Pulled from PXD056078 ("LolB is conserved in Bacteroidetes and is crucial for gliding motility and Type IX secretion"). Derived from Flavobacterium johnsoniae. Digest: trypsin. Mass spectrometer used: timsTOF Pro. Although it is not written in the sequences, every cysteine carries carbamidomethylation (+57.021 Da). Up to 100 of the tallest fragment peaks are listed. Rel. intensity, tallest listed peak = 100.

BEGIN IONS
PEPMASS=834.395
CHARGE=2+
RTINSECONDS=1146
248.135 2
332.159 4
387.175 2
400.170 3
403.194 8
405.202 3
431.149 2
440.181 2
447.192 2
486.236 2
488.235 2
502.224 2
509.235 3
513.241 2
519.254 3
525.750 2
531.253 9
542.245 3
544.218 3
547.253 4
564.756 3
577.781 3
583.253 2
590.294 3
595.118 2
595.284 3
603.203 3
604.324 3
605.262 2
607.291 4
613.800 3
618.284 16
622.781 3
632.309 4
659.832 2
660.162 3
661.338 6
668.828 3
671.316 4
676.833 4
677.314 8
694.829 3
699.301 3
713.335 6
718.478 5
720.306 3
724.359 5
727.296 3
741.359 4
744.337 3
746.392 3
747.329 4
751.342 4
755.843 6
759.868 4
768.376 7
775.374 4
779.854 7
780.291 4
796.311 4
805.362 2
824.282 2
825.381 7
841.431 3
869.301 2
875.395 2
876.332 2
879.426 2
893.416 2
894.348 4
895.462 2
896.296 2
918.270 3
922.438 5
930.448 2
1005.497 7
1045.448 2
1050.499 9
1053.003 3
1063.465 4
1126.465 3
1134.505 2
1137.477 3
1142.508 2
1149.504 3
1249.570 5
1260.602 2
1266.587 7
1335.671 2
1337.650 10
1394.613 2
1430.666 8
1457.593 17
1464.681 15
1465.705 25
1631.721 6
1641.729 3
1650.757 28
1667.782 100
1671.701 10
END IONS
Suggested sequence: FKQDAANFQSQAQAN
Probability: 0.99
Molecular formula: C71H106N22O25
Monoisotopic mass: 1666.7699 Da
Intensity explained: 38%
Bonds covered: 11 of 14
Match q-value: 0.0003
Specificity: one end was not made by the enzyme
Fragment matches: parent 1667.782, y6 618.284, b13 1464.681, y5 531.253, b9 1050.499, y4 403.194, parent-18(2+) 825.381, b14(2+) 768.376, b6 661.338, b8 922.438, y3 332.159, b7 775.374, b4 519.254, b5 590.294, b12(2+) 668.828, b9(2+) 525.750, y8 893.416, y8-18 875.395, b4-17 502.224